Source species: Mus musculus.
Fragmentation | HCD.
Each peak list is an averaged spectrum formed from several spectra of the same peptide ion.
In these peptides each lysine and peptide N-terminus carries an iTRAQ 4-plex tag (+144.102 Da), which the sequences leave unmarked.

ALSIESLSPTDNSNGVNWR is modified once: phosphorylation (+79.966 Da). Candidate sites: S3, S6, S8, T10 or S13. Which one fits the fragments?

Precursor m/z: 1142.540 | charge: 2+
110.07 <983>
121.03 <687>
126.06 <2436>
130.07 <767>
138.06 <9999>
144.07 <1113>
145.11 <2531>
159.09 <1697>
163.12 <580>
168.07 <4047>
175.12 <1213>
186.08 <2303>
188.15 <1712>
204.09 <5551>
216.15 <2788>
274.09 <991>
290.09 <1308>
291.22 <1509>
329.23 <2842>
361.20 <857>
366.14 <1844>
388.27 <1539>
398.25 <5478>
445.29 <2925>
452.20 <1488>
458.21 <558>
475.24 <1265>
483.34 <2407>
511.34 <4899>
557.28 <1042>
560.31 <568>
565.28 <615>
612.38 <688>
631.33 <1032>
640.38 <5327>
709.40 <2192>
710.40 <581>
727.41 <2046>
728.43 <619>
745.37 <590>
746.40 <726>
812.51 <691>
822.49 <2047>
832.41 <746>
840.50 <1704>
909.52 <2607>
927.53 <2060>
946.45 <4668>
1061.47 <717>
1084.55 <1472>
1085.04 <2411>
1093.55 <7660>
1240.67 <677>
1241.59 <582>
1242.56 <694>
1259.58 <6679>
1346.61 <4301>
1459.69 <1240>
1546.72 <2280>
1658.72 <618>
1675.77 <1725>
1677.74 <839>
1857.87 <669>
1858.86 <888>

Localized to S3: ALS(ph)IESLSPTDNSNGVNWR. Looking at y14 at 1546.72 and y15 at 1675.77, the match is with S3, not with S6. Agreement with y12 at 1346.61, y14 at 1546.72 and y15 at 1675.77 is found for S3 but not for S8. On the basis of y11 at 1259.58, y12 at 1346.61 and y14 at 1546.72, the site that fits is S3, not T10.

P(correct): 0.99
Matched peaks:
- y1, 175.12
- y2, 361.20
- y3, 475.24
- y5, 631.33
- y6, 745.37
- y7, 832.41
- y8, 946.45
- y9, 1061.47
- y11, 1259.58
- y12, 1346.61
- y13, 1459.69
- y14, 1546.72
- y15, 1675.77
- b1, 216.15
- b2, 329.23
- y3-17, 458.21
- y4-17, 557.28
- y11-17, 1242.56
- y17-98, 1857.87
- b3-98, 398.25
- b4-98, 511.34
- b5-98, 640.38
- b6-98, 727.41
- b7-98, 840.50
- b8-98, 927.53
- a1, 188.15
- p-98^2, 1093.55
- imm W, 159.09
- whole tag, 145.11
- b6-98+i, 728.43
- y17-98+i, 1858.86